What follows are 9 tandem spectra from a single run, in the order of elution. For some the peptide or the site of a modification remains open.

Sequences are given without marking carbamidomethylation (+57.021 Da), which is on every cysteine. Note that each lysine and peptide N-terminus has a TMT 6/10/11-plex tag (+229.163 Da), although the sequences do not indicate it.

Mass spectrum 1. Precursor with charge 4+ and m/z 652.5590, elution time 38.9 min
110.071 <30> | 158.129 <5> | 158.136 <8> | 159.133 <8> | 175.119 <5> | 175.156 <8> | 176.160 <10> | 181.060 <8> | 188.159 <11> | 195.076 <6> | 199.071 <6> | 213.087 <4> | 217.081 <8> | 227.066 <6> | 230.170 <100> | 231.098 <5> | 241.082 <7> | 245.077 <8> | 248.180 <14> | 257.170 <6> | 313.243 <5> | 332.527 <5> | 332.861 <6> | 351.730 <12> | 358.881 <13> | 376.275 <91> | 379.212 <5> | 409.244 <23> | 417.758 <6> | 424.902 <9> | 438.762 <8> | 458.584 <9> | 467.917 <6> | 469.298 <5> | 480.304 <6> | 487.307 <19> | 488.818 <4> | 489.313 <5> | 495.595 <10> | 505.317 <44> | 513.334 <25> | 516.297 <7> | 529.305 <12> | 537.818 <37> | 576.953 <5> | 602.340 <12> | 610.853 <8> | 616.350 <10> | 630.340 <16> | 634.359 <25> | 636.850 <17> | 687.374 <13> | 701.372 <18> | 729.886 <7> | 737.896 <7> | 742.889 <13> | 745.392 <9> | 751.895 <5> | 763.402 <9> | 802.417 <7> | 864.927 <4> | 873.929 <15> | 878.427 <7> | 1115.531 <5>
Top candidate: KRSEDES[Phospho]ETEDEEEK
Probability correct: 0.90
Peak labels:
  376.275 y1
  505.317 y2
  634.359 y3
  763.402 y4
  878.427 y5
  480.304 b4++
  537.818 b5++
  358.881 b5+++
  602.340 b6++
  487.307 y2-H2O
  616.350 y3-H2O
  745.392 y4-H2O
  529.305 b5-NH3++
  636.850 b7-H3PO4++
  701.372 b8-H3PO4++
  751.895 b9-H3PO4++
  873.929 b11-H3PO4++
  199.071 int. SE-H2O
  213.087 int. ET-H2O
  217.081 int. SE
  227.066 int. ED-H2O
  231.098 int. ET
  245.077 int. ED
  230.170 whole tag

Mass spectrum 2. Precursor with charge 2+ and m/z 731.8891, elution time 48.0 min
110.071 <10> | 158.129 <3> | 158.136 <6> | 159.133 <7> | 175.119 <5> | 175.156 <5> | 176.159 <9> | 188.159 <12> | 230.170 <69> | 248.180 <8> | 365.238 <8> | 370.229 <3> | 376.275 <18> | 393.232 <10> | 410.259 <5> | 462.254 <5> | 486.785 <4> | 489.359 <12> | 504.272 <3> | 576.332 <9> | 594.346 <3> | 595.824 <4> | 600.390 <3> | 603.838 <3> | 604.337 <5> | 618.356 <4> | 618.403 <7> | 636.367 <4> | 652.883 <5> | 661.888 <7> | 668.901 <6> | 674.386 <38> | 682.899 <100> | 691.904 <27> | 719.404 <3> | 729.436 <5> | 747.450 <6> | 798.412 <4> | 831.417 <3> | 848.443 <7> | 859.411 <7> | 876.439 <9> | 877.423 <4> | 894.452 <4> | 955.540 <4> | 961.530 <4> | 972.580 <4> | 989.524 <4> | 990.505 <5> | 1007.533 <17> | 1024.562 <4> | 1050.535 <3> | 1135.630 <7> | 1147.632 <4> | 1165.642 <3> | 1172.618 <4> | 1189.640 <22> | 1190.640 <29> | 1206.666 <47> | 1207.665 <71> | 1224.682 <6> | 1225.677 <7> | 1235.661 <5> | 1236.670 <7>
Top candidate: YS[Phospho]REELK
Probability correct: 0.99
Peak labels:
  376.275 y1
  489.359 y2
  618.403 y3
  747.450 y4
  393.232 b1
  600.390 y3-H2O
  729.436 y4-H2O
  486.785 y6-H3PO4++
  462.254 b2-H3PO4
  618.356 b3-H3PO4
  876.439 b5-H3PO4
  989.524 b6-H3PO4
  365.238 a1
  682.899 p-H3PO4++
  230.170 whole tag

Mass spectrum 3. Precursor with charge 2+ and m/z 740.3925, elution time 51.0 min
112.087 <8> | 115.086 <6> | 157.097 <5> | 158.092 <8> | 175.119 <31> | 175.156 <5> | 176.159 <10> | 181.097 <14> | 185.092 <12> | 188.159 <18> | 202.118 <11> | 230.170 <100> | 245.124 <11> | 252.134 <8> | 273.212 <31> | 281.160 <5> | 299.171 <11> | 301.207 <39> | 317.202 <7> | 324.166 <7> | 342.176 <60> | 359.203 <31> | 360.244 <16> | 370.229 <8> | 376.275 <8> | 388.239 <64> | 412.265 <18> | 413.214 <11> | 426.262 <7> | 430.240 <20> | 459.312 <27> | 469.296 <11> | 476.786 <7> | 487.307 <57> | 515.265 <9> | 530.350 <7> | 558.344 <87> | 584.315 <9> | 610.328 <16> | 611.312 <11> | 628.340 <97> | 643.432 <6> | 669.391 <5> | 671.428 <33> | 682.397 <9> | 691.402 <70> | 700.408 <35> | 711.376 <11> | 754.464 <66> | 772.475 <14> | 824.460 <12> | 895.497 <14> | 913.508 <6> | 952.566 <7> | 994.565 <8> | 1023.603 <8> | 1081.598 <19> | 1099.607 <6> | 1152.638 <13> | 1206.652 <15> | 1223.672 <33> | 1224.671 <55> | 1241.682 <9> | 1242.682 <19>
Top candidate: ASVALT[Phospho]PTAPSR
Probability correct: 0.98
Peak labels:
  175.119 y1
  359.203 y3
  430.240 y4
  628.340 y6
  301.207 b1
  388.239 b2
  487.307 b3
  558.344 b4
  671.428 b5
  158.092 y1-NH3
  245.124 y2-NH3
  342.176 y3-NH3
  413.214 y4-NH3
  610.328 y6-H2O
  611.312 y6-NH3
  711.376 y7-H3PO4
  824.460 y8-H3PO4
  895.497 y9-H3PO4
  994.565 y10-H3PO4
  1081.598 y11-H3PO4
  370.229 b2-H2O
  469.296 b3-H2O
  754.464 b6-H3PO4
  952.566 b8-H3PO4
  1023.603 b9-H3PO4
  273.212 a1
  360.244 a2
  459.312 a3
  530.350 a4
  643.432 a5
  691.402 p-H3PO4++
  157.097 int. PS-CO
  185.092 int. PS
  112.087 immonium R-NH3
  230.170 whole tag

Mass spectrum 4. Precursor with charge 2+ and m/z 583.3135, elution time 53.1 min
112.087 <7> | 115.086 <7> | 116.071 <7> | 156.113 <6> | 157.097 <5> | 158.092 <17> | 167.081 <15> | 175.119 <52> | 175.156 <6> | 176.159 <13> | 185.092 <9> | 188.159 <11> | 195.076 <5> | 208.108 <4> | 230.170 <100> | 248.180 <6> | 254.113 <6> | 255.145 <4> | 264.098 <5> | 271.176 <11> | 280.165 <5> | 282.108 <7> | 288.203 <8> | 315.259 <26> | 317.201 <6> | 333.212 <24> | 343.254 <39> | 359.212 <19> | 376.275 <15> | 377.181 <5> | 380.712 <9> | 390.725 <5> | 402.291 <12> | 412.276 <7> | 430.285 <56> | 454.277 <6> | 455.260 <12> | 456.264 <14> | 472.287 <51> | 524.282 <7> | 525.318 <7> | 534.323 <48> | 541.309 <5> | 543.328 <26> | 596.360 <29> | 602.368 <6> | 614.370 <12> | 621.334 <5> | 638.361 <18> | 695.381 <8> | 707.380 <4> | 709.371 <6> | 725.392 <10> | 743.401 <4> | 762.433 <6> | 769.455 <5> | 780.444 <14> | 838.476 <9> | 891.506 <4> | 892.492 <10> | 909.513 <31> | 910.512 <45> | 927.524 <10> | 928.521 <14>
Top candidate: LSPS[Phospho]PSLR
Probability correct: 0.90
Runners-up: LSPSPS[Phospho]LR, 0.05
These differ only in where the modification sits.
Peak labels for the leading candidate:
  175.119 y1
  288.203 y2
  472.287 y4
  343.254 b1
  430.285 b2
  158.092 y1-NH3
  271.176 y2-NH3
  454.277 y4-H2O
  455.260 y4-NH3
  541.309 y5-H3PO4
  638.361 y6-H3PO4
  725.392 y7-H3PO4
  412.276 b2-H2O
  596.360 b4-H3PO4
  780.444 b6-H3PO4
  315.259 a1
  402.291 a2
  534.323 p-H3PO4++
  157.097 int. SP-CO
  167.081 int. SP-H2O
  185.092 int. SP
  112.087 immonium R-NH3
  230.170 whole tag

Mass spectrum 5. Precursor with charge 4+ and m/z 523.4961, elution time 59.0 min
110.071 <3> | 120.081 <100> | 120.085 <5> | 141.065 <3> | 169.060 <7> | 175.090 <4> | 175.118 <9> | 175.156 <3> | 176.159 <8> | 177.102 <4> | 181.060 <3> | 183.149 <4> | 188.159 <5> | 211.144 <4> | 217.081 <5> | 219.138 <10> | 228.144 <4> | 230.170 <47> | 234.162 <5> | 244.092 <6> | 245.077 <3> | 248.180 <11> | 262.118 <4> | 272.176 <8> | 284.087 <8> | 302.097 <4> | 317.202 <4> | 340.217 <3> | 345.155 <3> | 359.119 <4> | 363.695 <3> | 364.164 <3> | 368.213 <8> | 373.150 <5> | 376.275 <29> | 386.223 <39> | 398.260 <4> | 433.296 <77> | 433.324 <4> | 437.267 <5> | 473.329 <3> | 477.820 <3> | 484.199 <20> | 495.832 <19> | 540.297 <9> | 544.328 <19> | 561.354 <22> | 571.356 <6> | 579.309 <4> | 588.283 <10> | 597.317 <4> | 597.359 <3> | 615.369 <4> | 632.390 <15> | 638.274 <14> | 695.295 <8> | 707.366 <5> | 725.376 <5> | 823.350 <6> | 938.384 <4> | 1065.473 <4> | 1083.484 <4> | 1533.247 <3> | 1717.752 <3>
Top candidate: SS[Phospho]PGGQDEGGFMAQGK
Probability correct: 0.98
Peak labels:
  376.275 y1
  433.296 y2
  561.354 y3
  632.390 y4
  317.202 b1
  484.199 b2
  638.274 b4
  695.295 b5
  823.350 b6
  938.384 b7
  544.328 y3-NH3
  615.369 y4-NH3
  386.223 b2-H3PO4
  540.297 b4-H3PO4
  597.317 b5-H3PO4
  725.376 b6-H3PO4
  1083.484 b10-H3PO4
  217.081 int. DE-CO
  244.092 int. QD
  245.077 int. DE
  262.118 int. GGF
  284.087 int. DEG-H2O
  302.097 int. DEG
  359.119 int. DEGG
  120.081 immonium F
  230.170 whole tag

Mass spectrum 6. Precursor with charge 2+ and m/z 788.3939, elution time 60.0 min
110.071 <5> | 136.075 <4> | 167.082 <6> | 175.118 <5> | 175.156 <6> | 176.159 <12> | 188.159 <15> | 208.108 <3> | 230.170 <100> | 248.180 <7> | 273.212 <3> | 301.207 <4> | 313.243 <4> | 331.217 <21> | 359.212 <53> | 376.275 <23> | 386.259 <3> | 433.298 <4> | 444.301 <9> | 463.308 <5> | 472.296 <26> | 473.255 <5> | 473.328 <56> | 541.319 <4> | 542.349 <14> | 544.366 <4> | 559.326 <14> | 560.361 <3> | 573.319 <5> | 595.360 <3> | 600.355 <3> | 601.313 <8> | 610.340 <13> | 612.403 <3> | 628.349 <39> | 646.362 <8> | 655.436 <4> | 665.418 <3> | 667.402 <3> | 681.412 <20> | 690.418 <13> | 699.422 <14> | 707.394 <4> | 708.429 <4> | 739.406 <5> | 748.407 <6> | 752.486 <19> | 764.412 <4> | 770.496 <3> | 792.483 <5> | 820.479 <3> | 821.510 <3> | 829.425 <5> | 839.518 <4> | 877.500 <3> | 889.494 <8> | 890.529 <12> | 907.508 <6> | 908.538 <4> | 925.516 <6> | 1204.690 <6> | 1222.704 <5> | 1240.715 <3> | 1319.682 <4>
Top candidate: ELSS[Phospho]PIS[Phospho]PK
Probability correct: 0.90
Runners-up: ELS[Phospho]SPIS[Phospho]PK, 0.05
These differ only in where the modification sits.
Peak labels for the leading candidate:
  376.275 y1
  473.328 y2
  359.212 b1
  472.296 b2
  559.326 b3
  542.349 y3-H3PO4
  655.436 y4-H3PO4
  752.486 y5-H3PO4
  541.319 b3-H2O
  628.349 b4-H3PO4
  331.217 a1
  444.301 a2
  739.406 p-H3PO4++
  230.170 whole tag

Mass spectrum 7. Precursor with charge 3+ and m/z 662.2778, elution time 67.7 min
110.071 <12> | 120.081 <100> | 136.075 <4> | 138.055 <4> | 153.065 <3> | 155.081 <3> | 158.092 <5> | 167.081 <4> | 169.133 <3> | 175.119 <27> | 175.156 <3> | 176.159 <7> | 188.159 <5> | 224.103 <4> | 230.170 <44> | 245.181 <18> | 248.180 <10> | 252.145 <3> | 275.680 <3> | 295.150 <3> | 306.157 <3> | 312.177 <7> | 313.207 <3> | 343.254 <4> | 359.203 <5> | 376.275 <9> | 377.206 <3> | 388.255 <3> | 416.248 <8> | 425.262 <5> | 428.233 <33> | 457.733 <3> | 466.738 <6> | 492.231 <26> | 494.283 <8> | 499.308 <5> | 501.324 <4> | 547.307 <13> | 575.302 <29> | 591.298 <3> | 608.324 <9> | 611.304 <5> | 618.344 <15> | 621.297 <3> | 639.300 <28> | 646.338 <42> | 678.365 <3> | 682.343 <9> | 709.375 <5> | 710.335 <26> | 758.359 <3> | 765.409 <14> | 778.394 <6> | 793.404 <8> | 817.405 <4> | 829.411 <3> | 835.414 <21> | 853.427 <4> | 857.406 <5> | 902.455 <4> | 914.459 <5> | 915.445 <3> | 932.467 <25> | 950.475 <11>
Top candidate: M[Oxidation]DFAFPGS[Phospho]TNS[Phospho]LHR
Probability correct: 0.95
Peak labels:
  175.119 y1
  312.177 y2
  425.262 y3
  377.206 b1
  492.231 b2
  639.300 b3
  710.335 b4
  857.406 b5
  158.092 y1-NH3
  295.150 y2-NH3
  494.283 y4-H3PO4
  608.324 y5-H3PO4
  709.375 y6-H3PO4
  428.233 b2-CH4SO
  575.302 b3-CH4SO
  646.338 b4-CH4SO
  793.404 b5-CH4SO
  611.304 a3
  682.343 a4
  829.411 a5
  110.071 immonium H
  120.081 immonium F
  230.170 whole tag

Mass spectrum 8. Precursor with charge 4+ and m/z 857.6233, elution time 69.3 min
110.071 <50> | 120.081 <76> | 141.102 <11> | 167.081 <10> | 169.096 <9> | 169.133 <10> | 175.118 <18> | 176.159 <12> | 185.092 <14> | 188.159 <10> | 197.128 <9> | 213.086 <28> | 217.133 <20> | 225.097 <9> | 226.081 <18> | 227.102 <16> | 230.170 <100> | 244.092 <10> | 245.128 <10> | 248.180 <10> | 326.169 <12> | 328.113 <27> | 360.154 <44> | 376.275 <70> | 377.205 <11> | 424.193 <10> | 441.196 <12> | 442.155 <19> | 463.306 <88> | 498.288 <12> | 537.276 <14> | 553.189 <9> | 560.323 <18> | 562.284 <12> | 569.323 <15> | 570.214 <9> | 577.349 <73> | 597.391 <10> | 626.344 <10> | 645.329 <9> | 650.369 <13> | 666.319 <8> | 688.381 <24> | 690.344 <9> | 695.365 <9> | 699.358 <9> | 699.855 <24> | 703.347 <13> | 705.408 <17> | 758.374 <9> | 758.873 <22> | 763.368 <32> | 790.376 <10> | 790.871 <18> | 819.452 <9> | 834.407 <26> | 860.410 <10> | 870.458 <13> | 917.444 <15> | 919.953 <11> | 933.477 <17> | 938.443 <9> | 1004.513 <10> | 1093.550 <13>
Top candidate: M[Oxidation]GQAGS[Phospho]TIS[Phospho]NSHAQPFDFPDDNQNSK
Probability correct: 0.30
Runners-up: M[Oxidation]GQAGS[Phospho]TISNS[Phospho]HAQPFDFPDDNQNSK, 0.25; M[Oxidation]GQAGST[Phospho]IS[Phospho]NSHAQPFDFPDDNQNSK, 0.15; M[Oxidation]GQAGST[Phospho]ISNS[Phospho]HAQPFDFPDDNQNSK, 0.10; anything else, 0.20
These differ only in where the modification sits.
Peak labels for the leading candidate:
  376.275 y1
  463.306 y2
  577.349 y3
  705.408 y4
  819.452 y5
  377.205 b1
  562.284 b3
  690.344 b5
  560.323 y3-NH3
  688.381 y4-NH3
  917.444 y6-NH3
  498.288 b3-CH4SO
  569.323 b4-CH4SO
  626.344 b5-CH4SO
  860.410 b7-H3PO4
  328.113 int. PDD
  360.154 int. PFD
  424.193 int. SHAQ
  442.155 int. PDDN
  570.214 int. PDDNQ
  110.071 immonium H
  120.081 immonium F
  230.170 whole tag

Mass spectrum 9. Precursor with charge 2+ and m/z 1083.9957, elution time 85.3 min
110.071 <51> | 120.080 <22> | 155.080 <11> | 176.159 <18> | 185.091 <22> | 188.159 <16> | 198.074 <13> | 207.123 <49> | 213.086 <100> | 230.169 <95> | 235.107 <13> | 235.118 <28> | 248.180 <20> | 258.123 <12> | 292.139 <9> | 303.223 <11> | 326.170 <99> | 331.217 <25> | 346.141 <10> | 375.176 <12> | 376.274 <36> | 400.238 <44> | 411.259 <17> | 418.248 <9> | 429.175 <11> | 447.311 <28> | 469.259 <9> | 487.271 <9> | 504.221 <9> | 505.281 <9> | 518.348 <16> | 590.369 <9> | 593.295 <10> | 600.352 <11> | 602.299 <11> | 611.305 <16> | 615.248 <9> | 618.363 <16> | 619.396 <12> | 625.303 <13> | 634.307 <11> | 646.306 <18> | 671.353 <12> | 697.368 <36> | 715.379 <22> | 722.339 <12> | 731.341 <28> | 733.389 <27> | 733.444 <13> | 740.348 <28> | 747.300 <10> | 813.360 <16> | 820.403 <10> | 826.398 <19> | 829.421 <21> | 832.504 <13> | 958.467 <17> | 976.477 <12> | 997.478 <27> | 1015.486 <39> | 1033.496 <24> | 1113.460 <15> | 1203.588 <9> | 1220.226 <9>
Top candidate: TSSLDNEGPHPDLLS[Phospho]FE
Probability correct: 0.45
Runners-up: TSS[Phospho]LDNEGPHPDLLSFE, 0.40; TS[Phospho]SLDNEGPHPDLLSFE, 0.10
These differ only in where the modification sits.
Peak labels for the leading candidate:
  331.217 b1
  418.248 b2
  505.281 b3
  618.363 b4
  733.389 b5
  976.477 b7
  1033.496 b8
  634.307 b10++
  740.348 b12++
  400.238 b2-H2O
  487.271 b3-H2O
  600.352 b4-H2O
  715.379 b5-H2O
  829.421 b6-H2O
  958.467 b7-H2O
  1015.486 b8-H2O
  625.303 b10-H2O++
  731.341 b12-H2O++
  303.223 a1
  590.369 a4
  292.139 int. GPH
  326.170 int. PDL
  110.071 immonium H
  120.080 immonium F
  230.169 whole tag

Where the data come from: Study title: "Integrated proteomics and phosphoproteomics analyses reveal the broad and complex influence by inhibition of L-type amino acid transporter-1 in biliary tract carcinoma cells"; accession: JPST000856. The sample originates from Homo sapiens. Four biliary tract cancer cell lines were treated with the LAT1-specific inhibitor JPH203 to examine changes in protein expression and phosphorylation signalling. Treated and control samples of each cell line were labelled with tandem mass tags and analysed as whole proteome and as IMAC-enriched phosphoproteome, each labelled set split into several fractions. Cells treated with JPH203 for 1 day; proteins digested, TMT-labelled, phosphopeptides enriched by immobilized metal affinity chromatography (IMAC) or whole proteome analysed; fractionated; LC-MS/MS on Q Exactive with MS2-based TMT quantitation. Conditions of this sample: strain: KKU-100; material: biliary tract cancer cells; extract: IMAC phosphopeptide enrichment. Protein cleavage by trypsin. The peptides were measured on Q Exactive.